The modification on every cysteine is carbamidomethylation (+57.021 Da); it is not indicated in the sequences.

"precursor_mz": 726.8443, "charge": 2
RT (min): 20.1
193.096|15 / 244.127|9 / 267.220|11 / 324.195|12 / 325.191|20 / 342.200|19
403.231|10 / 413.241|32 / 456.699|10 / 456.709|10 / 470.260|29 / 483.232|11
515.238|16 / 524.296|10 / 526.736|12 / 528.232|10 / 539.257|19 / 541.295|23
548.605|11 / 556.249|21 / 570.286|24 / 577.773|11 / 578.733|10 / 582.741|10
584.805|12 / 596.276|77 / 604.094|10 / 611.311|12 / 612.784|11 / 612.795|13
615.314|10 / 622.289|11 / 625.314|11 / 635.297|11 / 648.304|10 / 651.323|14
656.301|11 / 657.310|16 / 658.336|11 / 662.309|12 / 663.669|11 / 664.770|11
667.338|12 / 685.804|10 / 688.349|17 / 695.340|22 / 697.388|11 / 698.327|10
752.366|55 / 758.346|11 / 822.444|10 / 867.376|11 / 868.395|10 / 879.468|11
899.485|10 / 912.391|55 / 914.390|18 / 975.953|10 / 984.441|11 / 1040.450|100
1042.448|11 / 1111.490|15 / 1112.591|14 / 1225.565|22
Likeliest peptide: (+42.01)-VSLAGACGVGGYGSR, fairly confident
Modifications: acetylation on the N-terminus; Formula: C60H97N19O21S; Theoretical neutral mass: 1451.6827 Da; Mass error: -6.0 ppm; Matched intensity: 48%; Backbone bonds with an ion: 10 of 14; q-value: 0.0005; Organism: Homo sapiens; Stretches of unproven order: G11-R15
Explained peaks: 324.20 -> b3-18, 342.20 -> b3, 413.24 -> b4, 456.70 -> y9^2+, 470.26 -> b5, 539.26 -> y5, 541.30 -> b6, 556.25 -> y12^2+, 596.28 -> y6, 612.80 -> y13^2+, 656.30 -> y14^2+, 695.34 -> y7, 752.37 -> y8, 758.35 -> b8, 912.39 -> y9, 1040.45 -> y11, 1111.49 -> y12

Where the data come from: Species of origin: Homo sapiens. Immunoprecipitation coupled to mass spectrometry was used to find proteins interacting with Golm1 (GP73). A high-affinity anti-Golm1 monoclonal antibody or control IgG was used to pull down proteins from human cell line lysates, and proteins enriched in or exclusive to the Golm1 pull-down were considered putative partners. Experimental condition: strain: HIEC-6; treatment: anti-Golm1 (GP73) antibody pull-down; extract: immunoprecipitation. The protease here was trypsin. Measurements were performed with Bruker Daltonics timsTOF series as the instrument.